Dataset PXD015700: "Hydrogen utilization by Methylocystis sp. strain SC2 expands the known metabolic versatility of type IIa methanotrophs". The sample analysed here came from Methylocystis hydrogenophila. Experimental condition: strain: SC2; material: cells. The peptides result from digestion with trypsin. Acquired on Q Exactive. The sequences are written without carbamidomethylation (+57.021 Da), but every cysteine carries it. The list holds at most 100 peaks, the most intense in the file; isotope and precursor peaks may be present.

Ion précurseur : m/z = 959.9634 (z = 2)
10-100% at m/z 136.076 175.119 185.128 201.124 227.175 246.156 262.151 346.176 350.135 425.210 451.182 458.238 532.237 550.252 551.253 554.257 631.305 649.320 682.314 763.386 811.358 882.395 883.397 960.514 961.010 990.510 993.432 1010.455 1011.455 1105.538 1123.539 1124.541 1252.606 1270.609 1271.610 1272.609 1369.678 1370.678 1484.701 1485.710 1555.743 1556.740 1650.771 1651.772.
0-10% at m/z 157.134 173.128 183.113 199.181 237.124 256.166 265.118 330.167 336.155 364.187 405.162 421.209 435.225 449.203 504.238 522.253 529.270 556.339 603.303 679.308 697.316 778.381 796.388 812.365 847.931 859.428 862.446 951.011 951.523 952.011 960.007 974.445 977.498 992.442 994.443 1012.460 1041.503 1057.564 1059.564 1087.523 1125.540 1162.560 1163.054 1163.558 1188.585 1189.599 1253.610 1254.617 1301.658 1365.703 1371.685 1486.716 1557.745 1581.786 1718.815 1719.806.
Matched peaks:
Y immonium	136.076
a2	173.128
y1	175.119
b2-H2O	183.113
b2	201.124
TY-CO internal	237.124
y2	262.151
TY internal	265.118
TYA internal	336.155
b3-H2O	346.176
YAD internal	350.135
b3	364.187
y3	425.210
b4	435.225
YADV internal	449.203
TYAD internal	451.182
a5	522.253
b5-H2O	532.237
b5	550.252
b5 iso1	551.253
y4	554.257
b6-H2O	631.305
b6	649.320
y5	682.314
y13^2+	778.381
b7	796.388
y6	811.358
y6 iso1	812.365
y7	882.395
y7 iso1	883.397
y8-H2O	992.442
y8-NH3	993.432
y8-NH3 iso1	994.443
y8	1010.455
y8 iso1	1011.455
y8 iso2	1012.460
y9-H2O	1105.538
y9	1123.539
y9 iso1	1124.541
y9 iso2	1125.540
y10-H2O	1252.606
y10-H2O iso1	1253.610
y10-H2O iso2	1254.617
y10	1270.609
y10 iso1	1271.610
y10 iso2	1272.609
y11	1369.678
y11 iso1	1370.678
y11 iso2	1371.685
y12	1484.701
y12 iso1	1485.710
y12 iso2	1486.716
y13	1555.743
y13 iso1	1556.740
y13 iso2	1557.745
y14	1718.815
y14 iso1	1719.806
Interpretation: VTYADVFLQAEQEYSR, probability 99%
PTMs: none
Formula: C86H127N21O29
Mass error: +0.7 ppm
Matched intensity: 72%
Cleavages seen: 14 of 15
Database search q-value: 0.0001
Neutral mass: 1917.912 Da